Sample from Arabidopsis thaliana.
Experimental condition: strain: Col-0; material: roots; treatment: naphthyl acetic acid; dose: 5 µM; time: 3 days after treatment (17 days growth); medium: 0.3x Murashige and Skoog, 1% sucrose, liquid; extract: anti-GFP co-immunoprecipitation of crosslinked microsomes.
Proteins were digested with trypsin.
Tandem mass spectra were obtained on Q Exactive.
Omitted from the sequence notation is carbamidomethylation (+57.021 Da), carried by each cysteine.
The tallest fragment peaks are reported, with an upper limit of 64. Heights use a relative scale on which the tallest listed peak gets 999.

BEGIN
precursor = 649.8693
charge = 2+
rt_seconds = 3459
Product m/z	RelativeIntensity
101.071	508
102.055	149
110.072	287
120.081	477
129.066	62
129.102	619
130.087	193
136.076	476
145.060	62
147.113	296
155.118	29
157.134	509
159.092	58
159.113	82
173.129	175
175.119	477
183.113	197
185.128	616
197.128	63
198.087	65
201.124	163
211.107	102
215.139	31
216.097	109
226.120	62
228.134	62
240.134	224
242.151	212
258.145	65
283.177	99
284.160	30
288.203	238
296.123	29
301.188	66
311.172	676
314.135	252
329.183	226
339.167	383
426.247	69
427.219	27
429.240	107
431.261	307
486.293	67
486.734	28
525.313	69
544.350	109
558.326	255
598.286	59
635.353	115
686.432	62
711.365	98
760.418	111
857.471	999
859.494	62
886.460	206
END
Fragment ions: imm E at 102.055, y1-18 at 129.102, y1-17 at 130.087, y1 at 147.113, a2 at 157.134, b2 at 185.128, internal-AGS-18 at 198.087, internal-AGS at 216.097, internal-GSI-18 at 240.134, b3 at 242.151, internal-GSI at 258.145, internal-PSE-18 at 296.123, a4 at 301.188, b4-18 at 311.172, internal-PSE at 314.135, b4 at 329.183, internal-IPSE at 427.219, y8^2 at 429.240, y4 at 431.261, y5 at 544.350, internal-PSEIGN at 598.286, y7 at 760.418, y8 at 857.471
Best match: LAGSIPSEIGNLK
Posterior probability: 99%
Chemical formula: C57H99N15O19; Monoisotopic mass: 1297.7242 Da; Precursor error: -0.1 ppm; Matched intensity: 54%; Residues whose order the peaks leave open: L1-A2, S7-E8, G10-L12